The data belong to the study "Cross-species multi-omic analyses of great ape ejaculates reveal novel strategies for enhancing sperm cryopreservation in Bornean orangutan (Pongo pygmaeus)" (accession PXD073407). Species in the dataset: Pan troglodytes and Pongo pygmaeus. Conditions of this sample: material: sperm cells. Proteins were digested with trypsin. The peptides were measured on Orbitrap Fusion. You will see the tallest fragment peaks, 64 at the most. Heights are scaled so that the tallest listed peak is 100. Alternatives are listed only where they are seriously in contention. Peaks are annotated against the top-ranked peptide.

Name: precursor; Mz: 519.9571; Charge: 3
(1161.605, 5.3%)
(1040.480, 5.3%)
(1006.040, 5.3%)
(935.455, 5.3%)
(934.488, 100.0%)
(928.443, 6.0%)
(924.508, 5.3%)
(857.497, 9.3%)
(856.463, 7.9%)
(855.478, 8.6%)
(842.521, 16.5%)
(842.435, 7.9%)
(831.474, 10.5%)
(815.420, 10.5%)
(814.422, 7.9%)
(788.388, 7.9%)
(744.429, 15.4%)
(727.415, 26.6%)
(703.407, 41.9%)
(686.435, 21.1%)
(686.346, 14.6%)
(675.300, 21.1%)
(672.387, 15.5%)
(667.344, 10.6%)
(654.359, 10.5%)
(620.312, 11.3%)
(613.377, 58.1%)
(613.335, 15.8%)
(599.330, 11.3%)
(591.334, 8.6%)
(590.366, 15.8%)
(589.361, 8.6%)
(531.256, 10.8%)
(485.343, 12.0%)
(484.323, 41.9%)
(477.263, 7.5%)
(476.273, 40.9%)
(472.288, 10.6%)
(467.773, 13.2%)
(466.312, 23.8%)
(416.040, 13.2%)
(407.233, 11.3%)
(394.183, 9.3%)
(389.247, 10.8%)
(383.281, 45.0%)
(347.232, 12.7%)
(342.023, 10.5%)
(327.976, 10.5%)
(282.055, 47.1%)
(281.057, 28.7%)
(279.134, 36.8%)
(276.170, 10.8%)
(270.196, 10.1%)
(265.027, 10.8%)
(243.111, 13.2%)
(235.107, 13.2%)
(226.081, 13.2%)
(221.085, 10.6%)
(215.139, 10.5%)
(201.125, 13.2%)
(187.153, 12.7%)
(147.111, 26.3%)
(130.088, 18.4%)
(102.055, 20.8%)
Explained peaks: [(613.377, "b5+"), (383.281, "b3+"), (484.323, "b4+"), (703.407, "y6+"), (476.273, "y4+"), (727.415, "b6+"), (147.111, "y1+"), (466.312, "b4-H2O+"), (102.055, "immonium E"), (130.088, "y1-NH3+"), (347.232, "y3+"), (407.233, "y7-H2O++"), (831.474, "y7+"), (270.196, "b2+"), (589.361, "y5+"), (855.478, "b7+"), (814.422, "y7-NH3+")]
Putative peptide: RLLTENQNLETVK
Estimated confidence: very high
Theoretical neutral mass: 1556.8522 Da; Error: -1.8 ppm; Explained intensity: 37%; Precursor neutral mass: 1556.849 Da; Stretches of unproven order: R1-L2, T11-V12